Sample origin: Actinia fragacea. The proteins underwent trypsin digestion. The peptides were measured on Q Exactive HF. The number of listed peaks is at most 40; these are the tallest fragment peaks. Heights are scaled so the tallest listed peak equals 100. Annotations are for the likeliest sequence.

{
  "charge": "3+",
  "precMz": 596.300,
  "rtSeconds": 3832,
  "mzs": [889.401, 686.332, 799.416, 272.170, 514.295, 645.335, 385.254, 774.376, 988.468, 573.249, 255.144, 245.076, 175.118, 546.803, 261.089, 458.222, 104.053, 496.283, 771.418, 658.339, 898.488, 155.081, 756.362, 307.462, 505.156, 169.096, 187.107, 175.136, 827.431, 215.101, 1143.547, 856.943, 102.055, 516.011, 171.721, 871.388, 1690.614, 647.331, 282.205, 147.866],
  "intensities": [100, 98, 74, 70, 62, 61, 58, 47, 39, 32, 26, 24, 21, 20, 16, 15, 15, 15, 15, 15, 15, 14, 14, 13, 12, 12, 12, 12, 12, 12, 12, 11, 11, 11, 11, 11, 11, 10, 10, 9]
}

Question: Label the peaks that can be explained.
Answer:
102.055  Imm-E
104.053  Imm-M
175.118  y1
187.107  int. DV-CO
215.101  int. DV
245.076  int. DE
255.144  y2-NH3
261.089  int. EM
272.170  y2
385.254  y3
458.222  b4
496.283  y4-H2O
505.156  int. DEME
514.295  y4
573.249  b5
645.335  y5
658.339  a6
686.332  b6
756.362  y6-H2O
771.418  a7
774.376  y6
799.416  b7
871.388  y7-H2O
889.401  y7
898.488  b8
988.468  y8

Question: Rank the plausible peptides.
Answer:
  KDDVDLIVDEMEIPR (99%)